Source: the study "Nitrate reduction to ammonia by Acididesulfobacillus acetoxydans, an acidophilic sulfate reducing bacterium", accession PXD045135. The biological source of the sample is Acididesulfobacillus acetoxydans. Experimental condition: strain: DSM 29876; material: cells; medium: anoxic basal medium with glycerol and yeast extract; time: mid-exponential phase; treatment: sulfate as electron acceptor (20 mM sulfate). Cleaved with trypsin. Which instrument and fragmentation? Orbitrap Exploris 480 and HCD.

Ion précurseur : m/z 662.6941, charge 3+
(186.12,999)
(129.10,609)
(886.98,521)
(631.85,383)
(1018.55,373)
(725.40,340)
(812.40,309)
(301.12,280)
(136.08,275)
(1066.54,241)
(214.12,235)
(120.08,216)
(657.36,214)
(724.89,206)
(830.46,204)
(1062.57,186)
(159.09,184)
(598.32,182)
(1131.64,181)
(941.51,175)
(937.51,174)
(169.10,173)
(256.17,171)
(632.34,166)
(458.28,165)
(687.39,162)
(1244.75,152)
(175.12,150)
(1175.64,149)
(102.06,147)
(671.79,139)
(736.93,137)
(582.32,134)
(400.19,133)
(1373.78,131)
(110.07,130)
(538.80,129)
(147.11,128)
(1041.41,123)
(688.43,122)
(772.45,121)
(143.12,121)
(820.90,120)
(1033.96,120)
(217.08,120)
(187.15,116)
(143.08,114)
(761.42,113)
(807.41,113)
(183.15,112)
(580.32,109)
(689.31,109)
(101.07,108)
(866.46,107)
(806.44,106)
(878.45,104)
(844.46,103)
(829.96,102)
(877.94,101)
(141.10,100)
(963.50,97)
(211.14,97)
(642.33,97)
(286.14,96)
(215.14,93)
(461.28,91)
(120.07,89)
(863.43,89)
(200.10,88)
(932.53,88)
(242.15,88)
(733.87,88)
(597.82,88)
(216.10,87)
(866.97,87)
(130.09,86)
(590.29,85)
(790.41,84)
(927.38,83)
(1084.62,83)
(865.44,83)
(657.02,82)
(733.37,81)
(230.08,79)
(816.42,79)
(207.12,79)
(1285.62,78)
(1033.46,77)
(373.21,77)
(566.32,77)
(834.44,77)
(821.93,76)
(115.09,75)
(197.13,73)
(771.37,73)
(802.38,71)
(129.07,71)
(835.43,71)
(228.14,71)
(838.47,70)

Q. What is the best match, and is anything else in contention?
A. NVNDAVELISQDVKEGKK (99%)

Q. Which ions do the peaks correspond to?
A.
186.12 a(2)
129.10 y(1)-H2O
886.98 y(16)^2+
1018.55 y(9)
301.12 int NDA
214.12 b(2)
1131.64 y(10)
687.39 y(12)^2+
1244.75 y(11)
102.06 imm(E)
736.93 y(13)^2+
400.19 int VNDA
1373.78 y(12)
147.11 y(1)
688.43 y(6)
772.45 y(14)^2+
101.07 imm(Q)
878.45 y(16)-NH3^2+
829.96 y(15)^2+
286.14 int DAV
461.28 y(4)
130.09 y(1)-NH3
657.02 parent-NH3^3+
566.32 y(10)^2+
Likely co-fragmented peptide: AALAAGADGLIVEVHPQPEK/3 at m/z 662.70, with b(2) 143.08, b(3) 256.17, y(8) 963.50, y(9) 1062.57, y(10) 1175.64